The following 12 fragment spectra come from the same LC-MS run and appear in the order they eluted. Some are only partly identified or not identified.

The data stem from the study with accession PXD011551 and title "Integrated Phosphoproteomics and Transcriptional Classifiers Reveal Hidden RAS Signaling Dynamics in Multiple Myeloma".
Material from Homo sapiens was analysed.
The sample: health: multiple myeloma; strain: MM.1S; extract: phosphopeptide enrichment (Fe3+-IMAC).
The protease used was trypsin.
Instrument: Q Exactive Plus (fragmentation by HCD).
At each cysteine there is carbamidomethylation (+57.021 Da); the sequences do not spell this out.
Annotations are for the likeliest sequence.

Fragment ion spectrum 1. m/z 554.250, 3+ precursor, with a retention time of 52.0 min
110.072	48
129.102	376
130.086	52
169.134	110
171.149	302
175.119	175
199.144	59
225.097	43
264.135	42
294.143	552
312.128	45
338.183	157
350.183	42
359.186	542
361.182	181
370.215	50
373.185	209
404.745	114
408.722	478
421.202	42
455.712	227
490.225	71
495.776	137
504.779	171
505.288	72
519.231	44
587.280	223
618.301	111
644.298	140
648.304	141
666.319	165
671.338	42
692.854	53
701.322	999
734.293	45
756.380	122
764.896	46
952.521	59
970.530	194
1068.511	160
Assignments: 175.119 is y1; 361.182 is y3; 490.225 is y4; 587.280 is y5; 294.143 is y5(2+); 644.298 is y6; 701.322 is y7; 199.144 is b2; 666.319 is b7-H3PO4; 171.149 is a2; 225.097 is internal SH; 312.128 is internal SHS; 110.072 is imm. H
First choice: VVSHSSS(ph)PVGGPEGER (40%); VVS(ph)HSSSPVGGPEGER (35%); VVSHSS(ph)SPVGGPEGER (10%); VVSHS(ph)SSPVGGPEGER (10%)
The site of the modification is ambiguous.

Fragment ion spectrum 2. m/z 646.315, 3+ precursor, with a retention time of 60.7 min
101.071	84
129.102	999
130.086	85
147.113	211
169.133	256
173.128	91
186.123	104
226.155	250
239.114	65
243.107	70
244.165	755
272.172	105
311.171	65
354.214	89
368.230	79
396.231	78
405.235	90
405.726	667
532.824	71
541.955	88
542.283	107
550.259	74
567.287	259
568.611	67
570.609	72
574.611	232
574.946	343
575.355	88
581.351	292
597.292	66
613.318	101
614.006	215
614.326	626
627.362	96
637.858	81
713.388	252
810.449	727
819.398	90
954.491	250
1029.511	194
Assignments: 147.113 is y1; 244.165 is y2; 614.326 is y5; 713.388 is y6; 810.449 is y7; 405.726 is y7(2+); 954.491 is y9; 186.123 is b2; 129.102 is y1-H2O; 130.086 is y1-NH3; 226.155 is y2-H2O; 354.214 is y3-H2O; 597.292 is y5-NH3; 368.230 is b4-H3PO4; 1029.511 is b11-H3PO4; 613.318 is b13-H3PO4(2+); 243.107 is internal NQ; 311.171 is internal PVN; 567.287 is internal PVNQQ; 101.071 is imm. Q
First choice: KGS(ph)LKNGSMGSPVNQQPK (65%); KGSLKNGS(ph)MGSPVNQQPK (25%)
The site of the modification is ambiguous.

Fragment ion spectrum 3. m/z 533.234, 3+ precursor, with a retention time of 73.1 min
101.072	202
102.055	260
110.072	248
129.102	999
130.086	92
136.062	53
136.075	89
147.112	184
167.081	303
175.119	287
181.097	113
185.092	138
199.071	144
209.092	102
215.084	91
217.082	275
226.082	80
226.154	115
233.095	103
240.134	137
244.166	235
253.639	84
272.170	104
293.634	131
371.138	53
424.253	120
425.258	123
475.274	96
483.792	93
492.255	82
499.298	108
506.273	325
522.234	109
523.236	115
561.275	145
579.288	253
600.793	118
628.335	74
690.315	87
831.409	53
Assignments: 175.119 is y1; 506.273 is y4; 253.639 is y4(2+); 831.409 is y7; 600.793 is y11-H3PO4(2+); 101.072 is imm. Q
First choice: GNQSGRS(ph)PNNPFSR (65%); GNQS(ph)GRSPNNPFSR (20%)
The site of the modification is ambiguous.

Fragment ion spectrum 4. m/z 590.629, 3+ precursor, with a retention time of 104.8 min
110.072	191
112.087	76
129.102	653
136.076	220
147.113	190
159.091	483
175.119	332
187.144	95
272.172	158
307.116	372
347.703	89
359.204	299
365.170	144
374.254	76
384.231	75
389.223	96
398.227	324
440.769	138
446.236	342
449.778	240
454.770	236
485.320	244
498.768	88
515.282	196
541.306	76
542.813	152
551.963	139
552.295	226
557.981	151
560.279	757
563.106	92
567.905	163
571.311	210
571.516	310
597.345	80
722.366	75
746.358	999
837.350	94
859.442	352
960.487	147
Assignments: 175.119 is y1; 359.204 is y3; 446.236 is y4; 560.279 is y5; 746.358 is y6; 859.442 is y7; 960.487 is y8; 485.320 is b4; 365.170 is y6-NH3(2+); 112.087 is imm. R-NH3; 159.091 is imm. W
First choice: RLSKS(ph)SATLWNSPSR (60%); RLSKSS(ph)ATLWNSPSR (30%)
The site of the modification is ambiguous.

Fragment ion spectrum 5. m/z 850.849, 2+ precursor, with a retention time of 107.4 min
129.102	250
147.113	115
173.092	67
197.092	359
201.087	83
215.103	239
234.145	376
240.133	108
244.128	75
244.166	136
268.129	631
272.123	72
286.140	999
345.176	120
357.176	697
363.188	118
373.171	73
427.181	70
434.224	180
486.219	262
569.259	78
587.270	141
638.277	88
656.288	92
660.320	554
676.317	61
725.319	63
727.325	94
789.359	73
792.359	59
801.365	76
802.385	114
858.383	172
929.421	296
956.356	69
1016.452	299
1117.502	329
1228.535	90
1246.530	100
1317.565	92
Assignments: 147.113 is y1; 234.145 is y2; 363.188 is y3; 434.224 is y4; 660.320 is y6; 789.359 is y7; 956.356 is y8; 215.103 is b2; 286.140 is b3; 357.176 is b4; 486.219 is b5; 587.270 is b6; 129.102 is y1-H2O; 345.176 is y3-H2O; 858.383 is y8-H3PO4; 929.421 is y9-H3PO4; 1016.452 is y10-H3PO4; 1117.502 is y11-H3PO4; 197.092 is b2-H2O; 268.129 is b3-H2O; 569.259 is b6-H2O; 656.288 is b7-H2O; 727.325 is b8-H2O; 173.092 is internal TA; 201.087 is internal AE; 244.128 is internal TAA; 272.123 is internal AAE; 373.171 is internal TAAE; 427.181 is internal EPEA
First choice: (ac)-ATAAETSAS(ph)EPEAESK (99%)
PTMs: acetylation on the N-terminus and phosphorylation on S9
Calculated monoisotopic mass: 1699.6826 Da
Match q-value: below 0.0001

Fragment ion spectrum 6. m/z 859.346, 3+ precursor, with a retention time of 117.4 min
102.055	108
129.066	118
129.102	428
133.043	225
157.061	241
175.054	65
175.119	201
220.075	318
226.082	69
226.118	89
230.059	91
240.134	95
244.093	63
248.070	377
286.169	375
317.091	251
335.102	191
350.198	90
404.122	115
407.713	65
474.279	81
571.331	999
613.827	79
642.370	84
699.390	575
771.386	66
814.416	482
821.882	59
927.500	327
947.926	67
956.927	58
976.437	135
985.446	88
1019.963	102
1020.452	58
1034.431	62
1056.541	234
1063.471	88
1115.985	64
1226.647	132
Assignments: 175.119 is y1; 474.279 is y5; 571.331 is y6; 286.169 is y6(2+); 642.370 is y7; 699.390 is y8; 350.198 is y8(2+); 814.416 is y9; 407.713 is y9(2+); 927.500 is y10; 1056.541 is y11; 1226.647 is y13; 613.827 is y13(2+); 821.882 is y17(2+); 1034.431 is y22(2+); 248.070 is b2; 335.102 is b3; 956.927 is y21-H3PO4(2+); 985.446 is y22-H3PO4(2+); 1115.985 is y25-H3PO4(2+); 230.059 is b2-H2O; 317.091 is b3-H2O; 404.122 is b4-H2O; 133.043 is a1; 220.075 is a2; 129.066 is internal GA; 226.118 is internal GAP; 244.093 is internal DGA; 102.055 is imm. E
First choice: CSSSSGGGS(ph)SGDEDGLELDGAPGGGKR (50%); CSSSSGGGSS(ph)GDEDGLELDGAPGGGKR (45%)
The site of the modification is ambiguous.

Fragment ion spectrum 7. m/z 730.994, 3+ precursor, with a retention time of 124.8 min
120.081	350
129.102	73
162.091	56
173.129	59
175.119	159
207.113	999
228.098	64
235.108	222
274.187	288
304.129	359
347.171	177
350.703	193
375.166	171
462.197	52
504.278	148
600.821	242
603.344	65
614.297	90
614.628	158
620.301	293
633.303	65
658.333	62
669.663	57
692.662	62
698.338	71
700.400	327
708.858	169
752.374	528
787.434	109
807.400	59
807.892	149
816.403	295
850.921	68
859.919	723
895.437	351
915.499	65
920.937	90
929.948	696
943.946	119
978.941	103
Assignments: 175.119 is y1; 274.187 is y2; 504.278 is y4; 603.344 is y5; 700.400 is y6; 350.703 is y6(2+); 787.434 is y7; 600.821 is y11(2+); 658.333 is y12(2+); 708.858 is y13(2+); 752.374 is y14(2+); 816.403 is y15(2+); 859.919 is y16(2+); 895.437 is y17(2+); 978.941 is y18(2+); 235.108 is b2; 807.400 is y15-H2O(2+); 807.892 is y15-NH3(2+); 850.921 is y16-H2O(2+); 929.948 is y18-H3PO4(2+); 304.129 is b3-H3PO4; 375.166 is b4-H3PO4; 462.197 is b5-H3PO4; 207.113 is a2; 698.338 is parent-H3PO4(3+); 120.081 is imm. F
First choice: SFS(ph)ASQSTDREGASPVTEVR (99%)
PTMs: phosphorylation on S3
Calculated monoisotopic mass: 2189.9590 Da
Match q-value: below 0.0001

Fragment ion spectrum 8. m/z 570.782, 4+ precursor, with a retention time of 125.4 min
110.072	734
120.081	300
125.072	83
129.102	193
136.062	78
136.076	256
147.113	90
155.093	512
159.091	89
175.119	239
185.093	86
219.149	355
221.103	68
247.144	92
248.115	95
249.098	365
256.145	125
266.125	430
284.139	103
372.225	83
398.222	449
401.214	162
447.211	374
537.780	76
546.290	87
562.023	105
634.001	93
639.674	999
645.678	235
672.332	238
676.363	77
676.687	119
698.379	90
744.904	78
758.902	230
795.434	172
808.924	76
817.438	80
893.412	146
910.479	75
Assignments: 175.119 is y1; 401.214 is y3; 672.332 is y16(3+); 266.125 is b2; 817.438 is y14-H3PO4(2+); 910.479 is y15-H3PO4(2+); 248.115 is b2-H2O; 249.098 is b2-NH3; 546.290 is parent-H3PO4(4+); 110.072 is imm. H; 159.091 is imm. W
First choice: HQPWQS(ph)PERPLSRLSPER (70%); HQPWQSPERPLSRLS(ph)PER (15%); other (15%)
The site of the modification is ambiguous.

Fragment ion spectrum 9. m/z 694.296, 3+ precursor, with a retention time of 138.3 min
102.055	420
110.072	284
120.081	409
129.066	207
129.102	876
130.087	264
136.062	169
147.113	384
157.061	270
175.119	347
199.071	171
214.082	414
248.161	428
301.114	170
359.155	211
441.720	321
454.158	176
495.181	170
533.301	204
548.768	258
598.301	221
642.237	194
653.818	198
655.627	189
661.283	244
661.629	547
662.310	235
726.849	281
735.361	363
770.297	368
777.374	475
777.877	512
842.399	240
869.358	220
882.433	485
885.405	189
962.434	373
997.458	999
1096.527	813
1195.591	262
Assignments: 147.113 is y1; 248.161 is y2; 533.301 is y4; 735.361 is y6; 882.433 is y7; 441.720 is y7(2+); 997.458 is y8; 1096.527 is y9; 548.768 is y9(2+); 1195.591 is y10; 598.301 is y10(2+); 726.849 is y12(2+); 777.374 is y13(2+); 885.405 is y15(2+); 129.102 is y1-H2O; 130.087 is y1-NH3; 653.818 is y11-NH3(2+); 157.061 is b2-H3PO4; 214.082 is b3-H3PO4; 301.114 is b4-H3PO4; 661.629 is parent-H3PO4(3+); 359.155 is internal TEQ; 102.055 is imm. E; 120.081 is imm. F; 777.877 is y13(2+) 13C
First choice: SS(ph)GSETEQVVDFSDRETK (65%); S(ph)SGSETEQVVDFSDRETK (30%)
The site of the modification is ambiguous.

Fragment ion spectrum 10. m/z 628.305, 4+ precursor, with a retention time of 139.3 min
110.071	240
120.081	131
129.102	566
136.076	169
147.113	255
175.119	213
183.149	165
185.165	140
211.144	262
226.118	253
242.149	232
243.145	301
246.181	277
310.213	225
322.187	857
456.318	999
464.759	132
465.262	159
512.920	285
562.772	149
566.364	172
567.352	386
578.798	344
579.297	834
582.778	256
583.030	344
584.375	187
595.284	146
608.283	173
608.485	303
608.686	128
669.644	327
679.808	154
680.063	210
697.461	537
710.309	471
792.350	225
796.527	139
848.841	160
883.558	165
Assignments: 147.113 is y1; 246.181 is y2; 456.318 is y4; 584.375 is y5; 697.461 is y6; 796.527 is y7; 883.558 is y8; 243.145 is b2; 129.102 is y1-H2O; 567.352 is y5-NH3; 226.118 is b2-NH3; 848.841 is b16-H2O(2+); 310.213 is internal PIV; 110.071 is imm. H
First choice: NKSTSSAM(ox)S(ph)GSHQDLSVIQPIVK (20%); NKSTSS(ph)AM(ox)SGSHQDLSVIQPIVK (15%); NKS(ph)TSSAM(ox)SGSHQDLSVIQPIVK (15%); NKSTS(ph)SAM(ox)SGSHQDLSVIQPIVK (15%); other (35%)
The site of the modification is ambiguous.

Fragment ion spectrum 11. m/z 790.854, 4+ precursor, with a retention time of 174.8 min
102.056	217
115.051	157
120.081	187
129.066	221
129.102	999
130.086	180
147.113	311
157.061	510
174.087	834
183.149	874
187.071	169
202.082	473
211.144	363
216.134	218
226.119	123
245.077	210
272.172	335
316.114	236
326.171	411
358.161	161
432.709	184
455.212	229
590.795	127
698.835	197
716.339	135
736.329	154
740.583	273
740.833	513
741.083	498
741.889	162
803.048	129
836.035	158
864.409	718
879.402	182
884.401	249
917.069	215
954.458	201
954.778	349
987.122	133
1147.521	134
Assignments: 147.113 is y1; 864.409 is y7; 432.709 is y7(2+); 590.795 is y10(2+); 698.835 is y12(2+); 917.069 is y23(3+); 740.583 is y25(4+); 202.082 is b2; 129.102 is y1-H2O; 130.086 is y1-NH3; 1147.521 is y20-H3PO4(2+); 174.087 is a2; 316.114 is internal EEG; 326.171 is internal PLD; 358.161 is internal LDE; 455.212 is internal PLDE; 102.056 is imm. E; 120.081 is imm. F; 740.833 is y25(4+) 13C; 741.083 is y25(4+) 13C2
First choice: NSPLDELEEGEIRS(ph)DSETSKPQESFEK (75%); NSPLDELEEGEIRSDS(ph)ETSKPQESFEK (5%); other (20%)
The site of the modification is ambiguous.

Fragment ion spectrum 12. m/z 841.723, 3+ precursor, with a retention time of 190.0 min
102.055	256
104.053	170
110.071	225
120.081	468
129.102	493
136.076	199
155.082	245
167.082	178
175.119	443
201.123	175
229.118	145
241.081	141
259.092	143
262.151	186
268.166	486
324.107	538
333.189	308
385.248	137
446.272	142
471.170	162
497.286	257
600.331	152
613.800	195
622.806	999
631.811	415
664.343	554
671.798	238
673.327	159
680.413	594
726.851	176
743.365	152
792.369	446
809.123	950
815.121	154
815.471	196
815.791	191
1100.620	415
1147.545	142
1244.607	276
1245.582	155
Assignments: 175.119 is y1; 262.151 is y2; 333.189 is y3; 446.272 is y4; 664.343 is y6; 671.798 is y14(2+); 385.248 is b4; 1147.545 is y13-H3PO4; 1244.607 is y14-H3PO4; 622.806 is y14-H3PO4(2+); 673.327 is y15-H3PO4(2+); 155.082 is b2-H2O; 268.166 is b3-H2O; 201.123 is internal VE-CO; 229.118 is internal VE; 102.055 is imm. E; 104.053 is imm. M; 120.081 is imm. F
First choice: ATLVESSTSGFTPGGGGSS(ph)VSMIASR (50%); ATLVESSTSGFTPGGGGS(ph)SVSMIASR (40%)
The site of the modification is ambiguous.